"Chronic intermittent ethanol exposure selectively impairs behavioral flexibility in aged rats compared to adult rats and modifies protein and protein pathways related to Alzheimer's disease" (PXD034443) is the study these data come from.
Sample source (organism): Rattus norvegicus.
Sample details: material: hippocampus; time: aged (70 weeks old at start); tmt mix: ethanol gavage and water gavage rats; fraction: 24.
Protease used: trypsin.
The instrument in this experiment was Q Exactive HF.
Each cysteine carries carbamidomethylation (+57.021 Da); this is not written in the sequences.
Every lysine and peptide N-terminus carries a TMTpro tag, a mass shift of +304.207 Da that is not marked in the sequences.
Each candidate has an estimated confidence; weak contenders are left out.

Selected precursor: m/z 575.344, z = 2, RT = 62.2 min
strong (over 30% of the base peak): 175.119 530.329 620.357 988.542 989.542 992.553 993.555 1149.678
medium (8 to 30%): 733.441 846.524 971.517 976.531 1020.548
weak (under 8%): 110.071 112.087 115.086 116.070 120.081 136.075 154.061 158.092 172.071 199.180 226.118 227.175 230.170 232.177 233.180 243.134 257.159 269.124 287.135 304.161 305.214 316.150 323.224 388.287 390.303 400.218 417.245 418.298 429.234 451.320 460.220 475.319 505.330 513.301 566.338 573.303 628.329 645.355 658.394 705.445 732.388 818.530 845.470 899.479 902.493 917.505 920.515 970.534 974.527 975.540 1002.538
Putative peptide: ISDLIER, fairly high / ISDLLER, very low
I/L variants: identical fragment masses.
Formula: C44[13C]7H89N11[15N]2O16; Theoretical neutral mass: 1148.6726 Da; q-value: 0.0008; Measured neutral mass: 1148.673 Da; Residues the ladder does not order: none
Peak labels for the leading candidate:
* 1149.678 = prec
* 530.329 = y4
* 175.119 = y1
* 620.357 = b3
* 733.441 = b4
* 846.524 = b5
* 732.388 = y6
* 287.135 = y2-NH3
* 418.298 = b1
* 305.214 = cleaved tag
* 316.150 = int. SDL
* 158.092 = y1-NH3
* 304.161 = y2
* 390.303 = a1
* 645.355 = y5
* 112.087 = Imm-R-NH3
* 400.218 = y3-NH3
* 705.445 = a4
* 417.245 = y3
* 429.234 = int. SDLI
* 628.329 = y5-NH3
* 505.330 = b2
* 566.338 = prec-H2O^2
* 818.530 = a5
* 513.301 = y4-NH3